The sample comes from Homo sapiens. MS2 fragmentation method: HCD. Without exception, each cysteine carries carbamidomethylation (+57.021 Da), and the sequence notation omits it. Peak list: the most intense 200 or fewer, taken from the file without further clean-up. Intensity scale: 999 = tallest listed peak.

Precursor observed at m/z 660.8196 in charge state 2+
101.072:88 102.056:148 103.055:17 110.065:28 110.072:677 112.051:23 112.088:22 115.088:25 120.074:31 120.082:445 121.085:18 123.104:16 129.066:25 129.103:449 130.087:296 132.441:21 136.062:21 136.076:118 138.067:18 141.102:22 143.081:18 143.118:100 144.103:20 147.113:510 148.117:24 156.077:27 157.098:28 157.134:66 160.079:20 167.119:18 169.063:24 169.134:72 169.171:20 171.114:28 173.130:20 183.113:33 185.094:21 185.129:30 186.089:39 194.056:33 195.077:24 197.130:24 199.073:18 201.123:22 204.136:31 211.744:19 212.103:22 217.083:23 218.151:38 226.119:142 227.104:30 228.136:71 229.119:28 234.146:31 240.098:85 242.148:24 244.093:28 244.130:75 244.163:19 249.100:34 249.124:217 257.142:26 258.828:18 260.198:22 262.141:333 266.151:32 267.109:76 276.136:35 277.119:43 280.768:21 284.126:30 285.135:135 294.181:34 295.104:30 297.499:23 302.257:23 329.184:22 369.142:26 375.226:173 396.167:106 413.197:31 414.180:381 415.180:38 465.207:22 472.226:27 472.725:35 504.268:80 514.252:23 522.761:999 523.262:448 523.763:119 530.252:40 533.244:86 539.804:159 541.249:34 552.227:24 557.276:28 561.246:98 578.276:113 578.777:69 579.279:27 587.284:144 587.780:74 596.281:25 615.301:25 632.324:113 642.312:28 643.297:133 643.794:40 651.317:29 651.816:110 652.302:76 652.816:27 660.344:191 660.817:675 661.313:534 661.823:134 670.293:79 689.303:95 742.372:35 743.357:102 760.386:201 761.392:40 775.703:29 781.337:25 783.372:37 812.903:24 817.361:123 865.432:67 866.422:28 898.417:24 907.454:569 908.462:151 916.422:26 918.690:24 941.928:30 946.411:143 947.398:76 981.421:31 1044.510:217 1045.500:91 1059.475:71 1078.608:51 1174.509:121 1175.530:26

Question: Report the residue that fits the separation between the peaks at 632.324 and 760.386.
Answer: Gap: 128.062 | Match: glutamine (Q) | Residue mass: 128.059

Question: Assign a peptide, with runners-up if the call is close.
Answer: FEHFQQELDK
Certainty: 0.99
Alternatives: -

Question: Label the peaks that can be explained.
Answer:
  522.761 y8^2+
  110.072 H immonium
  660.817 parent^2+
  907.454 y7
  661.313 a5
  147.113 y1
  129.103 y1-H2O
  523.262 y8^2+ iso1
  120.082 F immonium
  414.180 b3
  262.141 y2
  130.087 y1-NH3
  1044.510 y8
  249.124 a2
  760.386 y6
  375.226 y3
  908.462 y7 iso1
  102.056 E immonium
  587.284 y9^2+
  946.411 b7
  285.135 HF internal
  817.361 b6
  1174.509 b9
  523.763 y8^2+ iso2
  578.276 y9-H2O^2+
  632.324 y5
  651.816 parent-H2O^2+
  396.167 b3-H2O
  743.357 y6-NH3
  561.246 b4
  689.303 b5
  101.072 Q immonium
  504.268 y4
  652.302 parent-NH3^2+
  267.109 EH internal
  244.130 y2-H2O
  587.780 y9^2+ iso1
  1059.475 b8
  578.777 y9-H2O^2+ iso1
  277.119 b2
  530.252 b8^2+
  761.392 y6 iso1
  415.180 b3 iso1
  742.372 y6-H2O
  276.136 FQ internal
  249.100 EH-H2O internal
  541.249 HFQQ internal
  413.197 HFQ internal
  229.119 LD internal
  579.279 y9-H2O^2+ iso2
  257.142 HF-CO internal
  615.301 y5-NH3
  148.117 y1 iso1
  514.252 y8-NH3^2+
  201.123 LD-CO internal
  121.085 F immonium iso1

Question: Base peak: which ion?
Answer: For m/z 522.761, the assignment is y8^2+: the last 8 residues (HFQQELDK), charge 2+.

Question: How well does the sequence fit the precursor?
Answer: The error is +7.6 ppm, given a calculated m/z of 660.8146.

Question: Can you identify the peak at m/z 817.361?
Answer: The identity of the m/z 817.361 peak is b6: the first 6 residues (FEHFQQ), charge 1+.

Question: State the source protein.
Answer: Protein ERGIC-53 (LMAN1, P49257), residues 293 to 302.